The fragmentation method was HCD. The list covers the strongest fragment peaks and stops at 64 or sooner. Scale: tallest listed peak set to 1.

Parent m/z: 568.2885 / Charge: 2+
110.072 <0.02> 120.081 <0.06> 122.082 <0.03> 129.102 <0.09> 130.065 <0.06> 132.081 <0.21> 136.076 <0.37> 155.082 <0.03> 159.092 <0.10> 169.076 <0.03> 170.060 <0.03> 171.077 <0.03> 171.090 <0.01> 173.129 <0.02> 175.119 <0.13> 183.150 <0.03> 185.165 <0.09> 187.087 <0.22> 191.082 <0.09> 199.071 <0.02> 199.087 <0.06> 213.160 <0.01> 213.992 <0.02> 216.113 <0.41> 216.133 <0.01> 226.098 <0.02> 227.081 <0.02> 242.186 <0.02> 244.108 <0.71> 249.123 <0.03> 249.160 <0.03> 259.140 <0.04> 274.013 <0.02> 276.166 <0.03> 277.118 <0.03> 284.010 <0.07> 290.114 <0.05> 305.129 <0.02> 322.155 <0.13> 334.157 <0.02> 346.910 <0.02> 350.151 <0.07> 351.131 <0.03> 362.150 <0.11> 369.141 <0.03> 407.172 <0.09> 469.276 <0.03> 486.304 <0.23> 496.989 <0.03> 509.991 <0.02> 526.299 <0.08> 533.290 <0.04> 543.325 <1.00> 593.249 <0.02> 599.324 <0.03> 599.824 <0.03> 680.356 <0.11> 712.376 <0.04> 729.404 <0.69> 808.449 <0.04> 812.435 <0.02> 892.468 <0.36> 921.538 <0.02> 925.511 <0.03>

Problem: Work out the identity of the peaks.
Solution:
mz,ion
175.119,y1
276.166,y2
486.304,y4
543.325,y5
729.404,y6
892.468,y7
244.108,b2
407.172,b3
593.249,b4
259.140,y2-NH3
469.276,y4-NH3
526.299,y5-NH3
712.376,y6-NH3
226.098,b2-H2O
216.113,a2
155.082,int(GP)
322.155,int(WY-CO)
350.151,int(WY)
136.076,Imm-Y
159.092,Imm-W

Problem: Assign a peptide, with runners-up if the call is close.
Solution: GWYWGPITR [0.99]

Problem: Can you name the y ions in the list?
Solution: y1, y2, y4, y5, y6 and y7.

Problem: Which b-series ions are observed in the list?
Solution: b2, b3 and b4.

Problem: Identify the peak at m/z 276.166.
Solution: m/z: 276.166 | Ion: y2 | Description: the last 2 residues (TR), charge 1+